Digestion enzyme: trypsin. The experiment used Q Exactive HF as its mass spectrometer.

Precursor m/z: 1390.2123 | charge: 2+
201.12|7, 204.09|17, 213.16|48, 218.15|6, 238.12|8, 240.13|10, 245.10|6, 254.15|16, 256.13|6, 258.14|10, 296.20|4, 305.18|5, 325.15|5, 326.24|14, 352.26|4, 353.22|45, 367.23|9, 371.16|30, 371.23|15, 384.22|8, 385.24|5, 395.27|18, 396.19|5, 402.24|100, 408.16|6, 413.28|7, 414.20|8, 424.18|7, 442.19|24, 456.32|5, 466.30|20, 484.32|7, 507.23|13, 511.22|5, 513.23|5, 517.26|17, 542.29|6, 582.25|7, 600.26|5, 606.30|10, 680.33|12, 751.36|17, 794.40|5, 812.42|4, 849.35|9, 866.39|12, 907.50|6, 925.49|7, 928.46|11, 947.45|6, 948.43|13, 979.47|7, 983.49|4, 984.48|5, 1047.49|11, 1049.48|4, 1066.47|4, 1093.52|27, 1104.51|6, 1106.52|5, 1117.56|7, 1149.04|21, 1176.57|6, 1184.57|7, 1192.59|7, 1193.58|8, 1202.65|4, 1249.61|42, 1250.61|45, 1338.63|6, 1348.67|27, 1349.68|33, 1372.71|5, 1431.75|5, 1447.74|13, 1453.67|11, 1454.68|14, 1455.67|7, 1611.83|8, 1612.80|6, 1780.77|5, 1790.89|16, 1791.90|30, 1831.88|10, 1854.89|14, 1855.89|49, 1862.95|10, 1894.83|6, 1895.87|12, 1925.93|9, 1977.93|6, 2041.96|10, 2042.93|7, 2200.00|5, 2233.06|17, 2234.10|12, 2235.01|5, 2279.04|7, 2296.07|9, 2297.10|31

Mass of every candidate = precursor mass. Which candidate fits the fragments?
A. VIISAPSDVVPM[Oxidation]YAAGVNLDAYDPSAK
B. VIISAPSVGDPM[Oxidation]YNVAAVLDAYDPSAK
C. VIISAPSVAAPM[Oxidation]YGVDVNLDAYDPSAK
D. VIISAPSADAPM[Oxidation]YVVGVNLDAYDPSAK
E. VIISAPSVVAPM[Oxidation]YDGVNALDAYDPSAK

Answer D: VIISAPSADAPM[Oxidation]YVVGVNLDAYDPSAK.

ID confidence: firm, 99%
Peaks accounted for: 402.24 y4, 213.16 b2, 1250.61 y12 13C, 1249.61 y12, 1349.68 y13 13C, 1791.90 y17-CH4SO 13C, 371.16 int PSAD, 1348.67 y13, 1093.52 y10, 442.19 int PSADA, 466.30 b5-H2O, 395.27 b4-H2O, 751.36 y7, 517.26 y5, 1790.89 y17-CH4SO, 1854.89 y17, 326.24 b3, 1447.74 y14, 507.23 int PM[Oxidation]YV, 866.39 y8, 680.33 y6, 1047.49 y20-H2O++, 606.30 int PM[Oxidation]YVV, 849.35 y8-NH3, 2296.07 y22, 1925.93 y18, 238.12 int SAP-H2O, 414.20 int NLDA, 384.22 y4-H2O, 979.47 y9, 484.32 b5, 1192.59 y11, 201.12 y2-NH3, 2279.04 y22-NH3, 925.49 b10, 413.28 b4, 218.15 y2, 256.13 int SAP, 408.16 int PM[Oxidation]Y, 385.24 int IISA, 305.18 y3, 456.32 a5